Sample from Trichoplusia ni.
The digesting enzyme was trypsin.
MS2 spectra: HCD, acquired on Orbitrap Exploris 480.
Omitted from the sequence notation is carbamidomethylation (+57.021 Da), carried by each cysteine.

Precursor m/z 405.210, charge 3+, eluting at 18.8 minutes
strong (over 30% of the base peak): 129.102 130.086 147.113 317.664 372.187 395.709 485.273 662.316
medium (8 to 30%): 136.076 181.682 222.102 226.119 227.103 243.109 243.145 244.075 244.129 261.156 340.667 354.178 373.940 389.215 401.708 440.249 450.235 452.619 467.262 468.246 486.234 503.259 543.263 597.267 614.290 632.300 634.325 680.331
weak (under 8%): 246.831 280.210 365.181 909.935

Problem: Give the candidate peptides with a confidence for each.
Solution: KNELPENGANK (99%)

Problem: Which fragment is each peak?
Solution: 129.102: y1-H2O, 485.273: b4, 147.113: y1, 372.187: b3, 130.086: y1-NH3, 503.259: y5, 468.246: b4-NH3, 389.215: y4, 227.103: int PE, 261.156: y2, 226.119: b2-NH3, 244.129: y2-NH3, 243.145: b2, 467.262: b4-H2O, 354.178: b3-H2O, 614.290: y6-H2O, 243.109: int NGA, 632.300: y6, 543.263: y10++, 365.181: y7++